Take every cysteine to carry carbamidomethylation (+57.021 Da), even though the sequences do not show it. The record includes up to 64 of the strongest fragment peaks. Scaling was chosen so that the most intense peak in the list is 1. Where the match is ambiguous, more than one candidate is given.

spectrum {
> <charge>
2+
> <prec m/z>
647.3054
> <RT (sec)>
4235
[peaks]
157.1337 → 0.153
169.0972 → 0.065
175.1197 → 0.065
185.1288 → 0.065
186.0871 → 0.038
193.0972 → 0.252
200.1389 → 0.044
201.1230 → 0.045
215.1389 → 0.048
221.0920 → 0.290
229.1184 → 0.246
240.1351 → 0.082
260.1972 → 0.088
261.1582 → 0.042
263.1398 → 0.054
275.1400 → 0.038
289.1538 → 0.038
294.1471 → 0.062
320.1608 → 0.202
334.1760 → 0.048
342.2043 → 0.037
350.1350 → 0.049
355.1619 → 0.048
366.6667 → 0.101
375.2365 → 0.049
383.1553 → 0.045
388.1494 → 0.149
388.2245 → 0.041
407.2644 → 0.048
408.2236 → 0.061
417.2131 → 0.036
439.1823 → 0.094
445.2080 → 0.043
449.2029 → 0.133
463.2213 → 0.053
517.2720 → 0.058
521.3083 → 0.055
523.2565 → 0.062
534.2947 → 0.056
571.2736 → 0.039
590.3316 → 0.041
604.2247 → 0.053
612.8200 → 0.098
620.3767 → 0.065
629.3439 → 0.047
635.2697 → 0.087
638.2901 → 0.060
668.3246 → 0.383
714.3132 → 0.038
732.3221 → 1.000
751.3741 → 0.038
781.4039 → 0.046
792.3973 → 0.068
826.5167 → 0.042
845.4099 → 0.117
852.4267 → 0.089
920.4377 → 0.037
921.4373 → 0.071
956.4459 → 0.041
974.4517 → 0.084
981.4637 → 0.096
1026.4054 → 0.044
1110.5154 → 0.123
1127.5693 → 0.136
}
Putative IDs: {"GYVELPPEDM[Oxidation]K": "near certain, 99%"}
PTMs: oxidation on M10
Molecular formula: C57H88N12O20S
Mass error: +0.3 ppm
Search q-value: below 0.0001
Protein: Ferredoxin oxidoreductase alpha subunit (forA2, O67229)
Residues the ladder does not order: G1-Y2, P7-D9, M10-K11
Marked peaks: 294.1471 y2; 635.2697 y5; 732.3221 y6; 366.6667 y6++; 845.4099 y7; 974.4517 y8; 221.0920 b2; 320.1608 b3; 449.2029 b4; 571.2736 y5-CH4SO; 668.3246 y6-CH4SO; 714.3132 y6-H2O; 781.4039 y7-CH4SO; 956.4459 y8-H2O; 193.0972 a2; 201.1230 int. VE-CO; 229.1184 int. VE; 263.1398 int. YV; 342.2043 int. VEL; 439.1823 int. PPED

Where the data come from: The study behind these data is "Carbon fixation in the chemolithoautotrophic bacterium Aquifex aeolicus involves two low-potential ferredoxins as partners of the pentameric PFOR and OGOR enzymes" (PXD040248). Derived from Aquifex aeolicus. Experimental condition: strain: VF5; material: cells; medium: SME mineral medium with thiosulfate under H2/CO2; time: late exponential phase; extract: total protein extract (5% SDS), S-Trap digestion. The sample was digested using trypsin. Fragmentation was carried out by HCD, with Q Exactive as the instrument.